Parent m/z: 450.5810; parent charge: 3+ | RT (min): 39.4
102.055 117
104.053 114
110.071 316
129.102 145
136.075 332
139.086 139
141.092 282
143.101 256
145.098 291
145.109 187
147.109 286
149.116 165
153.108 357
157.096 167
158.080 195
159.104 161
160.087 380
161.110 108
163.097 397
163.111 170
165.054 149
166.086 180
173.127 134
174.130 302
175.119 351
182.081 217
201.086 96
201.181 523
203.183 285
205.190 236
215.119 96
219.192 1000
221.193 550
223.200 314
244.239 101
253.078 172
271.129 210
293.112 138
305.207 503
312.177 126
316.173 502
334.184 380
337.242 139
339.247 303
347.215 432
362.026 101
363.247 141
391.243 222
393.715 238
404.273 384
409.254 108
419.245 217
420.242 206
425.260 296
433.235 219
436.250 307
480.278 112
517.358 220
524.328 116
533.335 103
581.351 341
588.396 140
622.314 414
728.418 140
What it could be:
1) (itraq8)-MADFGVLHR, almost certain, 99%
Mods: an iTRAQ 8-plex tag on the N-terminus
Formula: C53[13C]7H96N17[15N]O15S
Precursor error: -1.2 ppm
Cleavages seen: 7 of 8
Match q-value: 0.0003
Protein: threonine--tRNA ligase (C7M84_018032, A0A3R7QDG2)
Residues: 412-420
Neutral mass: 1348.721 Da
Peaks accounted for:
- 175.12: y1
- 312.18: y2
- 425.26: y3
- 524.33: y4
- 581.35: y5
- 728.42: y6
- 436.25: b1
- 622.31: b3
- 104.05: M immonium
- 110.07: H immonium

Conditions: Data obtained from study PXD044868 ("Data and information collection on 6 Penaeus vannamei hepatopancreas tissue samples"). Species: Penaeus vannamei. The sample: material: hepatopancreas; treatment: white spot syndrome virus infection; time: 12 h post infection. Proteolysis: trypsin. Acquired on Q Exactive HF.